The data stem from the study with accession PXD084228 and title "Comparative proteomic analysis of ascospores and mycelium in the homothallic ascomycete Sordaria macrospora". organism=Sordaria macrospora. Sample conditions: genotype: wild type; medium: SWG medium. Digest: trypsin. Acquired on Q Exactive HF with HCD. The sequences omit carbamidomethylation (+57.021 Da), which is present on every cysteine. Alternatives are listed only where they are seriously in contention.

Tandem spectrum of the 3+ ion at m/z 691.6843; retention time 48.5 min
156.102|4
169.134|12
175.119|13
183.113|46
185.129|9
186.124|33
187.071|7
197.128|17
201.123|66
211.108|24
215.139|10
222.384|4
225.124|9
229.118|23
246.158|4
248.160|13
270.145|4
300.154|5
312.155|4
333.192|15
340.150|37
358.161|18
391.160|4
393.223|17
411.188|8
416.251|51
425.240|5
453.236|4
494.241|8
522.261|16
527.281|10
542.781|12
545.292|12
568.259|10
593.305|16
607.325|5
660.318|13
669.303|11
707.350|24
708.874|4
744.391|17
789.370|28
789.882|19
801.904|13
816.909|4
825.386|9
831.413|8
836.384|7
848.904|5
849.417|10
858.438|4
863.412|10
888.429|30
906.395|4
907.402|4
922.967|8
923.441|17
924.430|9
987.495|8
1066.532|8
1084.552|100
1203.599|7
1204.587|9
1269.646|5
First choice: EVELDAFGKPVVEDEPATK
How sure: near certain, 99%
Calculated mass: 2072.0314 Da
Mass error: -0.1 ppm
Share of listed intensity explained: 66%
Bonds covered: 13 of 18
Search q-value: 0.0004
Protein's organism: Sordaria macrospora
Residues whose order the peaks leave open: E1-V2, F7-K9, P16-A17, T18-K19
Annotation: internal-PV-CO (169.134) | internal-GK (186.124) | internal-DA (187.071) | internal-PV (197.128) | a2 (201.123) | b2-H2O (211.108) | b2 (229.118) | y2 (248.160) | internal-PAT (270.145) | internal-LDA (300.154) | internal-FGK (333.192) | b3-H2O (340.150) | b3 (358.161) | internal-DAFG (391.160) | y4 (416.251) | internal-PVVE (425.240) | b4-H2O (453.236) | y5-H2O (527.281) | y10++ (542.781) | y5 (545.292) | b5-H2O (568.259) | b11++ (593.305) | y6 (660.318) | y13++ (708.874) | y14++ (744.391) | y7 (789.370) | y15++ (801.904) | y16++ (858.438) | y8 (888.429) | y17++ (922.967) | y9 (987.495) | y10-H2O (1066.532) | y10 (1084.552)